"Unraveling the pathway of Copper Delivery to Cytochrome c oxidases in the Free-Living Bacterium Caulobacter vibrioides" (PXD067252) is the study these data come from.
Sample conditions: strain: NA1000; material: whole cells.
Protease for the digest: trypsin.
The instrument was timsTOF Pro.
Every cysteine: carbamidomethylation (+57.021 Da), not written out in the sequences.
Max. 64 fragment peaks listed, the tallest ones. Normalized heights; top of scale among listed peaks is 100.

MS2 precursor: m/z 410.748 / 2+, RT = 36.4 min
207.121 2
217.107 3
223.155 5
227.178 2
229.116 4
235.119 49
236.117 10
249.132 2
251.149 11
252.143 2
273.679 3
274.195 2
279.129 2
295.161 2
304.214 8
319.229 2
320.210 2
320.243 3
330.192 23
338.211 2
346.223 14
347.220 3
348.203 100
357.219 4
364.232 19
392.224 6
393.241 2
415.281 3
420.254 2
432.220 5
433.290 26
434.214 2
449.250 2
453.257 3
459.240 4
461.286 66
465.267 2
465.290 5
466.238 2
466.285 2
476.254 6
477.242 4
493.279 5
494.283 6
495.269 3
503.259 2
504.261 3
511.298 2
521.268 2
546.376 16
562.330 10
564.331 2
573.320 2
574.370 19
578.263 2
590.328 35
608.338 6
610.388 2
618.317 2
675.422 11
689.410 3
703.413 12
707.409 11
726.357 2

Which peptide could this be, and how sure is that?
IPHIIEV
Est. probability: 95%
Other possibilities: none

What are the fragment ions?
707.409 y6+, 348.203 b3+, 461.286 b4+, 574.370 b5+, 703.413 b6+, 229.116 y2-H2O+, 330.192 b3-H2O+, 320.210 a3+, 433.290 a4+, 546.376 a5+, 675.422 a6+, 223.155 int HI-CO, 235.119 int PH, 251.149 int HI, 364.232 int HII, 493.279 int HIIE, 590.328 int PHIIE

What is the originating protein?
Glutathionylspermidine synthase family (CCNA_02446, A0A0H3CAN6), residues 381 to 387.

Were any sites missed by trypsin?
None were missed.